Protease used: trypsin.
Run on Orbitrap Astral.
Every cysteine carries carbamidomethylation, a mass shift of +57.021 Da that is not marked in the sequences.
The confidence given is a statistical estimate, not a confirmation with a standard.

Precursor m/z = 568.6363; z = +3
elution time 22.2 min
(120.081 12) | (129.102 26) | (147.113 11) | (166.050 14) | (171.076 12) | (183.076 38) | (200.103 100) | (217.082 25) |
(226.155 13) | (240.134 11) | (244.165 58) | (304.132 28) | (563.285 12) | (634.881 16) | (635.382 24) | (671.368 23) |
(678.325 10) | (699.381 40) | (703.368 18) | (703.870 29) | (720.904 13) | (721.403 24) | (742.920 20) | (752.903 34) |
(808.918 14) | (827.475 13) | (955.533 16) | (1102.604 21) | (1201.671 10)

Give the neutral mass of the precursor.
From (m/z − 1.00728) × 3 we get 1702.887 Da.

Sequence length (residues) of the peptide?
Residues: 15.

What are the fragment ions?
147.113 (y1 +K), 244.165 (y2 +P), 699.381 (y6), 827.475 (y7 +K), 955.533 (y8 +Q), 1102.604 (y9 +F), 1201.671 (y10 +V), 703.368 (y12^2 +GM(+15.99)), 752.903 (y13^2 +V), 200.103 (b2 +AQ), 129.102 (y1-18), 226.155 (y2-18), 671.368 (y12-64^2), 720.904 (y13-64^2), 183.076 (b2-17), 304.132 (internal VGM(+15.99)), 120.081 (immonium F), 703.870 (y12^2 M+1)

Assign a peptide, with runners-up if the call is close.
1) AQVGM(+15.99)VFQKPNPFPK 99%

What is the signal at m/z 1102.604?
m/z 1102.604: y9, the last 9 residues (FQKPNPFPK), charge 1+.

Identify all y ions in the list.
y1, y2, y6, y7, y8, y9, y10, y12 and y13.

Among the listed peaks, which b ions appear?
b2.

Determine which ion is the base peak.
That peak, m/z 200.103, is b2: the first 2 residues (AQ), charge 1+.